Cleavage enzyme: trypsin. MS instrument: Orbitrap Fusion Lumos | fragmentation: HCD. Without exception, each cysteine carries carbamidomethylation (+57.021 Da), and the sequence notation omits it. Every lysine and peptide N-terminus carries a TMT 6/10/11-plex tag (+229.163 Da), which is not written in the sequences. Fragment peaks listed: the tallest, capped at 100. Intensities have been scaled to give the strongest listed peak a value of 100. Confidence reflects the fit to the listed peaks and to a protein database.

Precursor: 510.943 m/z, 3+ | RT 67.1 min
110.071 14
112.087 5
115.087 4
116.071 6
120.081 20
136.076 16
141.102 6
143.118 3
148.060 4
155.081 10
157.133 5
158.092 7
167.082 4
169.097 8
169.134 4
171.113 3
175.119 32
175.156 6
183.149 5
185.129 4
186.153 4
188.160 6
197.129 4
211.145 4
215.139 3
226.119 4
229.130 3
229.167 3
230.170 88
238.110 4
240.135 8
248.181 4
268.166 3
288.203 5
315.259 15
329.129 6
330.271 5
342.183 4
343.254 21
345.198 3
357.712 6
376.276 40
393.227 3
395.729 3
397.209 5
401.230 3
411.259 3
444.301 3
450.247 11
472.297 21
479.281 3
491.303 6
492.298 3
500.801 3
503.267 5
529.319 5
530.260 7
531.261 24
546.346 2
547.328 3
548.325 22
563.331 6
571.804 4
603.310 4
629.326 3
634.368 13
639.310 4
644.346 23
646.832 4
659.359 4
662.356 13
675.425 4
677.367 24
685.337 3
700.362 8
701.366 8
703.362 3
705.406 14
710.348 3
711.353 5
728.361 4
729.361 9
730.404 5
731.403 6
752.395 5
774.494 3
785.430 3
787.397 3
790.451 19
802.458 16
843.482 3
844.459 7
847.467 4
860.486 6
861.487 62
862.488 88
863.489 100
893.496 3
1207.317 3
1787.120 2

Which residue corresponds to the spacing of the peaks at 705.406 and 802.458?
The two peaks differ by 97.052; this matches proline (P), residue mass 97.053.

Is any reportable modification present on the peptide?
No modifications to list.

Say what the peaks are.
{"R-NH3 immonium": 112.087, "F immonium": 120.081, "y1-NH3": 158.092, "y1": 175.119, "y2-NH3": 229.130, "cleaved tag": 230.170, "b1": 345.198, "y3": 393.227, "y4": 450.247, "a3": 503.267, "b3": 531.261, "y5": 563.331, "y6": 634.368, "a5": 701.366, "y7": 705.406, "b5-H2O": 711.353, "b5": 729.361, "y8-NH3": 785.430, "y8": 802.458}

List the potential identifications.
DGEPTPAAIGFAR
How sure: near certain

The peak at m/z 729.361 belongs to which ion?
The peak at m/z 729.361 comes from b5, that is, the first 5 residues (DGEPT), charge 1+.

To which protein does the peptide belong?
Glycine--tRNA ligase beta subunit (glyS, Q31SB9), residues 81 to 93 (shared; other genes: 1).

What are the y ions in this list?
y1, y3, y4, y5, y6, y7 and y8.